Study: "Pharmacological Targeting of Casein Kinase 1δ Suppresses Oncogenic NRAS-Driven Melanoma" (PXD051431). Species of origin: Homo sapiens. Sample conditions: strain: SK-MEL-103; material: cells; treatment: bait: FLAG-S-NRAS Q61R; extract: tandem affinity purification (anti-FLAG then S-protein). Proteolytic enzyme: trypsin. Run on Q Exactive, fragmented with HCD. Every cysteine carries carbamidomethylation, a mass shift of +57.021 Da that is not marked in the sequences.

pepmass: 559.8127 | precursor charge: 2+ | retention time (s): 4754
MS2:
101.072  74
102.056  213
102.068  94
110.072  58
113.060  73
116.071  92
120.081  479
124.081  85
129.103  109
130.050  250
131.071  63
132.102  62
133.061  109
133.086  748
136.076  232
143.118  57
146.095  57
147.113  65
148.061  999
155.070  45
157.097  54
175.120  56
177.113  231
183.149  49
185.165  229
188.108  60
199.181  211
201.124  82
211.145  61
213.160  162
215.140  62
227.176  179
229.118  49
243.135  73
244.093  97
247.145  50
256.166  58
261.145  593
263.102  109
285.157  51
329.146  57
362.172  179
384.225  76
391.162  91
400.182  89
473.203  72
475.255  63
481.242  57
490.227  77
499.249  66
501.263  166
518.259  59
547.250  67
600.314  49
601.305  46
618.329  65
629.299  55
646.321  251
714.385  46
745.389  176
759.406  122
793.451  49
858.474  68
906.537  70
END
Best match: VGVQDFVLLE, 0.99
Modified residues: none
Calculated mass: 1117.6019 Da
Precursor mass error: +8.0 ppm
Matched intensity: 49%
Bonds covered: 8 of 9
Protein: Unconventional myosin-Ic (MYO1C, O00159)
Protein positions: 46-55
Organism: Homo sapiens
Stretches of unproven order: V1-G2
Fragment annotation:
101.072 immonium Q
102.056 immonium E
120.081 immonium F
129.103 a2
130.050 y1-18
148.061 y1
157.097 b2
243.135 y2-18
256.166 b3
261.145 y2
285.157 int. GVQ
362.172 int. DFV
384.225 b4
391.162 int. QDF
400.182 int. GVQD
475.255 int. DFVL
481.242 b5-18
499.249 b5
618.329 a6
629.299 b6-17
646.321 b6
745.389 b7
858.474 b8